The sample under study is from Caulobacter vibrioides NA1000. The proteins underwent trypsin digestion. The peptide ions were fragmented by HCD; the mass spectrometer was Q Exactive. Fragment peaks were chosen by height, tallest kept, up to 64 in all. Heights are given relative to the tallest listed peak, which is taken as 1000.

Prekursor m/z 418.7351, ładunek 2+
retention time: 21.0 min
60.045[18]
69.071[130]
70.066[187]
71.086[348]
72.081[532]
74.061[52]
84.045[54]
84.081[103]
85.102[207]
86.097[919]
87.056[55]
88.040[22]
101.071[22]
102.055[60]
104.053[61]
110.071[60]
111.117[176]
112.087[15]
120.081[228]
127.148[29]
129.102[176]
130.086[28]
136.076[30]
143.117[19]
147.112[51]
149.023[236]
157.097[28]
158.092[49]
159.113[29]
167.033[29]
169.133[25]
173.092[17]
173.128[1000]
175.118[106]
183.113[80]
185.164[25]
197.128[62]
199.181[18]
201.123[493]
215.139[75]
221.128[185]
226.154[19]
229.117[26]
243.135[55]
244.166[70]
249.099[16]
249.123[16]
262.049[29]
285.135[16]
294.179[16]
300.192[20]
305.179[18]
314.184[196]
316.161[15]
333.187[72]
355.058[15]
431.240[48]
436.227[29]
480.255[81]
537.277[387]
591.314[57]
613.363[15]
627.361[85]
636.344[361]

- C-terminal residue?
  R = arginine.

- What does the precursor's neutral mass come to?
  By the relation M = (m/z − 1.00728) × 2, M is 835.456 Da.

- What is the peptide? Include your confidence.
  {"SLVGFGTR": 0.98}

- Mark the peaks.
  60.05: a1; 72.08: immonium V; 74.06: immonium T; 86.10: immonium L/I; 112.09: immonium R-NH3; 120.08: immonium F; 129.10: VG-CO internal; 157.10: VG internal; 158.09: y1-NH3; 173.13: a2; 175.12: y1; 183.11: b2-H2O; 201.12: b2; 300.19: b3; 316.16: y3-NH3; 333.19: y3; 480.26: y4; 537.28: y5; 636.34: y6

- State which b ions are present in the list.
  b2 and b3.